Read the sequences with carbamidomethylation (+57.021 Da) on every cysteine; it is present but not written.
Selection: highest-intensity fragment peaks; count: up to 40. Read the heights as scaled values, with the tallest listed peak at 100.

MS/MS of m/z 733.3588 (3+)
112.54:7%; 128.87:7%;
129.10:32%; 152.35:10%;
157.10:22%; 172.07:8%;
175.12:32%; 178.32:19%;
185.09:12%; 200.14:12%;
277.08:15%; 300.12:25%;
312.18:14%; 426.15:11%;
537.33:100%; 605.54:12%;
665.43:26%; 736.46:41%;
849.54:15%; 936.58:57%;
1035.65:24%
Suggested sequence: PSDNSGAEEM[Oxidation]EVSLAKPKHR
Reliability: 0.99
PTMs: oxidation on M10
Calculated mass: 2197.0433 Da
Mass error: +5.1 ppm
Matched intensity: 79%
Bonds covered: 10 of 19
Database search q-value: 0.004
Species: Homo sapiens
Precursor neutral mass: 2197.055 Da
Specificity: one end was not made by the enzyme
Order not fixed by the main ion series: P1-S2, N4-E11, P17-K18
Annotated peaks:
112.54:7% "?"; 128.87:7% "?";
129.10:32% "?"; 152.35:10% "?";
157.10:22% "a2"; 172.07:8% "?";
175.12:32% "y1"; 178.32:19% "?";
185.09:12% "b2"; 200.14:12% "int. AK";
277.08:15% "int. EM[Oxidation]"; 300.12:25% "b3";
312.18:14% "y2"; 426.15:11% "?";
537.33:100% "y4"; 605.54:12% "?";
665.43:26% "y5"; 736.46:41% "y6";
849.54:15% "y7"; 936.58:57% "y8";
1035.65:24% "y9"

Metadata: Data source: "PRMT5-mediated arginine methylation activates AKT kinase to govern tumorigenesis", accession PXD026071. The sample originates from Homo sapiens. Recorded for this sample: strain: HEK293T; material: cells; genotype: HA-AKT1 overexpression; time: 48 h post transfection; extract: HA immunoprecipitation, AKT1 gel band. Proteins were digested with trypsin. Fragmentation by HCD; spectra measured on Orbitrap Fusion Lumos.